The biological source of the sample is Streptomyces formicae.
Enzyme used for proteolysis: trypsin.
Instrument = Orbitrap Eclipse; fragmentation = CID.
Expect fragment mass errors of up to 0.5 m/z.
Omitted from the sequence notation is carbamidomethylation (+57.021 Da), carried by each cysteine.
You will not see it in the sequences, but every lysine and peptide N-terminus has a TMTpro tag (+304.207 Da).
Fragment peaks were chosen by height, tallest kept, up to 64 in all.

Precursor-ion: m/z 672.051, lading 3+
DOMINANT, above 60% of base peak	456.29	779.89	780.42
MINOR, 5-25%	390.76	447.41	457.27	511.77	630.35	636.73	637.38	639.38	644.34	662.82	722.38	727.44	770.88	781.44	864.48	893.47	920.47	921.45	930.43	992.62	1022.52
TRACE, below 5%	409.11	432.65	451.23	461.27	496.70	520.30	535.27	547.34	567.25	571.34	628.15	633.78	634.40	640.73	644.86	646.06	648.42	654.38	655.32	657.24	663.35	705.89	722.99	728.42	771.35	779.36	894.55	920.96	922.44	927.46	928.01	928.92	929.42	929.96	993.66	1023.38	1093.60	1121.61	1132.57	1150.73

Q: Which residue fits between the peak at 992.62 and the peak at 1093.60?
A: The match is threonine (T): gap 100.98, residue mass 101.05.

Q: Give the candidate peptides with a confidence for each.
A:
#1 SAGFLLVTGHGVDPALR 0.99

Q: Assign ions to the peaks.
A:
ion	m/z
b6++	447.41
y4	456.29
y4 iso1	457.27
y9++	461.27
y10++	511.77
b3	520.30
b8++	547.34
y5	571.34
b10++	644.34
b12++	722.38
y7	727.44
y7 iso1	728.42
b13++	779.89
b5	780.42
b5 iso1	781.44
y8	864.48
b6	893.47
b6 iso1	894.55
b16++	920.47
y9	921.45
y9 iso1	922.44
b7	992.62
b7 iso1	993.66
y10	1022.52
y10 iso1	1023.38
b8	1093.60
y11	1121.61
b9	1150.73

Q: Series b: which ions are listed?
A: b3, b5, b6, b7, b8, b9, b10, b12, b13 and b16.

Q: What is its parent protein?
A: Oxidoreductase, 2OG-Fe(II) oxygenase family (KY5_4596c, A0A291QDR4), residues 68 to 84.

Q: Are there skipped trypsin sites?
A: Count: 0.

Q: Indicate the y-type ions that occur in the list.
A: y4, y5, y7, y8, y9, y10 and y11.